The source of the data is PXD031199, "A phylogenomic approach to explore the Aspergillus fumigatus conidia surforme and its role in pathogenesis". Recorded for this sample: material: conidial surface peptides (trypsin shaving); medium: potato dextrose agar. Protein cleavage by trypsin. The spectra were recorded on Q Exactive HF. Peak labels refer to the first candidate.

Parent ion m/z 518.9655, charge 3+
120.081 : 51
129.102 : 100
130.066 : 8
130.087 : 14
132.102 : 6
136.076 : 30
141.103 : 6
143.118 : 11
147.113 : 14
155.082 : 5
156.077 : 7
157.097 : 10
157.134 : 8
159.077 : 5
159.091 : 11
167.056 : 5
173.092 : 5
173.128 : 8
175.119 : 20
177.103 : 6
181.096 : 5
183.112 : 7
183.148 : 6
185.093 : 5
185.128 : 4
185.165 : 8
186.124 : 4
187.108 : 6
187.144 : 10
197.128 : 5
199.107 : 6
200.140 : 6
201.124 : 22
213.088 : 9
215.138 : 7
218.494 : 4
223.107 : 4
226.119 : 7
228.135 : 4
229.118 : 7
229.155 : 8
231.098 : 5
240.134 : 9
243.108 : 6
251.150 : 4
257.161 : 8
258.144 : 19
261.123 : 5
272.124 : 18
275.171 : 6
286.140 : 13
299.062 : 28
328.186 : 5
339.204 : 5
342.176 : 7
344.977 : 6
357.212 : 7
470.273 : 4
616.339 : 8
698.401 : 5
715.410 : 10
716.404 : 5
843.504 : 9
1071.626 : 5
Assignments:
mz,ion
147.113,y1 +K
275.171,y2 +Q
616.339,y6
715.410,y7 +V
843.504,y8 +K
157.097,b2 +VG
272.124,b3 +D
470.273,b9^2+
130.087,y1-NH3
257.161,y2-H2O
258.144,y2-NH3
357.212,y3-NH3
129.102,a2
228.135,internal GAV
243.108,internal NGA
286.140,internal GDI
328.186,internal DIV
342.176,internal VNGA
Leading candidate: VGDIVDIKVNGAVQK (near certain)
Theoretical neutral mass: 1553.8777 Da
Intensity explained: 39%
Cleavages seen: 7 of 14
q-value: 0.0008
Measured neutral mass: 1553.875 Da